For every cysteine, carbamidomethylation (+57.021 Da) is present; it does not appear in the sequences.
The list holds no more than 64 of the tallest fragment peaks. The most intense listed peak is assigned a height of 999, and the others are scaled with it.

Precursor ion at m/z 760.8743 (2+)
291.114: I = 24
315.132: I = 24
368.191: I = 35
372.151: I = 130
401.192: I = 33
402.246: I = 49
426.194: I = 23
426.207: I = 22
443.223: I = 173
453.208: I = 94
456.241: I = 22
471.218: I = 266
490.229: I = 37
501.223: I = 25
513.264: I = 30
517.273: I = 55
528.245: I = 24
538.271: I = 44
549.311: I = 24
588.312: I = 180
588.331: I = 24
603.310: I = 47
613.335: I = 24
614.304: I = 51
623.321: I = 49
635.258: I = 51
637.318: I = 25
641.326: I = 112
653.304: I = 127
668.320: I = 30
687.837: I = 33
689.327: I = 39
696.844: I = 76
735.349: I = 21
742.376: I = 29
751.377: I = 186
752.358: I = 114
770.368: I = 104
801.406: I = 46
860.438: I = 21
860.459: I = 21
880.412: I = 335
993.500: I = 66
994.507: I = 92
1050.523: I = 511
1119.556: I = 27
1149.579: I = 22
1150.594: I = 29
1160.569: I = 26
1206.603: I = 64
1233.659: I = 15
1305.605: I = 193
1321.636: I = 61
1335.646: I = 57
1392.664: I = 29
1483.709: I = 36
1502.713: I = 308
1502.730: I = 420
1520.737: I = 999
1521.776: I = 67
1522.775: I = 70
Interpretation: GAADGVGLEYAN[Deamidated]GLGR, probability 0.99
Modified residues: deamidation on N12; Molecular formula: C64H101N19O24; Precursor error: +4.8 ppm; Share of listed intensity explained: 64%; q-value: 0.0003; Measured neutral mass: 1519.734 Da; Residues whose order the peaks leave open: G1-A2, G13-R16
Peaks accounted for:
402.246	y4
517.273	y5
588.312	y6
751.377	y7
880.412	y8
993.500	y9
1050.523	y10
1149.579	y11
1206.603	y12
1321.636	y13
1392.664	y14
696.844	y14 2+
315.132	b4
372.151	b5
471.218	b6
528.245	b7
641.326	b8
770.368	b9
687.837	y14-H2O 2+
453.208	b6-H2O
623.321	b8-H2O
443.223	a6
613.335	a8
742.376	a9
752.358	p-NH3 2+
1520.737	p

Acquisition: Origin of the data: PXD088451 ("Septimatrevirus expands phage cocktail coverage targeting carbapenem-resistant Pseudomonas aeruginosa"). Enzyme: trypsin. Source instrument: timsTOF HT.